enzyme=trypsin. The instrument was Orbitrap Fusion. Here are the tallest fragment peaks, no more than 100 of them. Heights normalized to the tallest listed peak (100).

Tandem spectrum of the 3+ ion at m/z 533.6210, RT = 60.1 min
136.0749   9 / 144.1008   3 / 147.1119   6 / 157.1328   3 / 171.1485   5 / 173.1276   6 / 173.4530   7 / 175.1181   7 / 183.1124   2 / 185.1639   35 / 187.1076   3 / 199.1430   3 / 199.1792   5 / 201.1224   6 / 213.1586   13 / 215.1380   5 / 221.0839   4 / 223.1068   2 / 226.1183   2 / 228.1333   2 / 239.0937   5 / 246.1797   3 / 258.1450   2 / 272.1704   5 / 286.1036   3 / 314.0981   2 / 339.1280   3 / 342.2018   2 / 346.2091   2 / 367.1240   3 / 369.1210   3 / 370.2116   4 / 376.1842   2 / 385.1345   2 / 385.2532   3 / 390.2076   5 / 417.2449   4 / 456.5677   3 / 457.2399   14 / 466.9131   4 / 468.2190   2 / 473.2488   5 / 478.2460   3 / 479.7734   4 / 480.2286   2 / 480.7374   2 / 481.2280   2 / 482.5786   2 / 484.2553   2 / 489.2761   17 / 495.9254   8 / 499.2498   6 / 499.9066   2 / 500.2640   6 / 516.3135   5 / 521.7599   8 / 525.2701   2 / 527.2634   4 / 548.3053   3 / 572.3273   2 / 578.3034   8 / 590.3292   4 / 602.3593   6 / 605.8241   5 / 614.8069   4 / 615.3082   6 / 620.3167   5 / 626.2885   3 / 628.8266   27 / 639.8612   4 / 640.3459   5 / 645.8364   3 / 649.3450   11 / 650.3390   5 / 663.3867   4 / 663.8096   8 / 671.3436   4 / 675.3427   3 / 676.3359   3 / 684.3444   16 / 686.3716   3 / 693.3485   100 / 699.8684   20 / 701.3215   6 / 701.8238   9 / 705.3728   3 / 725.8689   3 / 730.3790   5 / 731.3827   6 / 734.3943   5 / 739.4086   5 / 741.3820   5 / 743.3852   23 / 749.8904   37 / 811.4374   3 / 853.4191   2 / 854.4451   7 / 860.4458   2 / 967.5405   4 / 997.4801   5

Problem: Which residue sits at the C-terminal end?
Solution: Arginine (R).

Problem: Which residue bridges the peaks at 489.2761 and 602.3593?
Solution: The gap comes to 113.0832. The residue that fits is leucine or isoleucine (L/I), residue mass 113.0841.

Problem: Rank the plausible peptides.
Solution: LSTSDKIDHIVTNR, 99%

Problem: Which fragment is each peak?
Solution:
| m/z | ion |
|---|---|
| 173.1276 | a2 |
| 175.1181 | y1 |
| 183.1124 | b2-H2O |
| 201.1224 | b2 |
| 370.2116 | y6 2+ |
| 390.2076 | y3 |
| 466.9131 | y12 3+ |
| 489.2761 | y4 |
| 495.9254 | y13 3+ |
| 499.2498 | b9 2+ |
| 602.3593 | y5 |
| 605.8241 | y10 2+ |
| 640.3459 | y11-H2O 2+ |
| 649.3450 | y11 2+ |
| 699.8684 | y12 2+ |
| 743.3852 | y13 2+ |
| 854.4451 | y7 |
| 997.4801 | b9 |